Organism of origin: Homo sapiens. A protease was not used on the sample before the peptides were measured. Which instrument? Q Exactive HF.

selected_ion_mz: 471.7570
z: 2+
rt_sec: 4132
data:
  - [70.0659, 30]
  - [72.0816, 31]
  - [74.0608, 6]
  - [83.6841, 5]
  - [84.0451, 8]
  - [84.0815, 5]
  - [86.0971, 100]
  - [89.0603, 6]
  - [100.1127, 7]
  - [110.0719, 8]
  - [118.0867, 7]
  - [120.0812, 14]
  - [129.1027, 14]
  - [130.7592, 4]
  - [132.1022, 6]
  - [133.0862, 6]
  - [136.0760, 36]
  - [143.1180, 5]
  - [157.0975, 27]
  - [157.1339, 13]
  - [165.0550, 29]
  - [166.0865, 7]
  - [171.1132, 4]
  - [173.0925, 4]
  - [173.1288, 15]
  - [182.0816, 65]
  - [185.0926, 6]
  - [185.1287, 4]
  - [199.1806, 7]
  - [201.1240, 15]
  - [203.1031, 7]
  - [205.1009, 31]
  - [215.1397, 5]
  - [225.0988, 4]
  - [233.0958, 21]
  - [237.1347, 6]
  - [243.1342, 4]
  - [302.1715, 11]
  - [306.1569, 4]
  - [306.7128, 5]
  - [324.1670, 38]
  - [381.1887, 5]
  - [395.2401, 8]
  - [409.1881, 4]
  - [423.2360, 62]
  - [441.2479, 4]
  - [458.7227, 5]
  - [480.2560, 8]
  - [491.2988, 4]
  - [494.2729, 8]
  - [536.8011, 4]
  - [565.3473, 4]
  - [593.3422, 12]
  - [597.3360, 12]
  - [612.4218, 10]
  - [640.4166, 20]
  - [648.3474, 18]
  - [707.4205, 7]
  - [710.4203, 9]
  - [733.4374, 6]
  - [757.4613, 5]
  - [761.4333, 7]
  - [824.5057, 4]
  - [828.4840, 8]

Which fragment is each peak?
70.0659 P immonium, 72.0816 V immonium, 86.0971 L/I immonium, 110.0719 H immonium, 136.0760 Y immonium, 143.1180 internal-GL-CO, 171.1132 internal-GL, 182.0816 y1, 237.1347 internal-VH, 306.1569 b3-H2O, 324.1670 b3, 395.2401 a4, 423.2360 b4, 648.3474 b7, 733.4374 a8, 761.4333 b8

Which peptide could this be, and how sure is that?
SVHVPAGLY [98%]

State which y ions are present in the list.
y1.

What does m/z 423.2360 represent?
That peak, m/z 423.2360, is b4: the first 4 residues (SVHV), charge 1+.

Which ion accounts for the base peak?
It is L/I immonium at m/z 86.0971: the immonium ion of leucine or isoleucine.

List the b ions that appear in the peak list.
b3, b4, b7 and b8.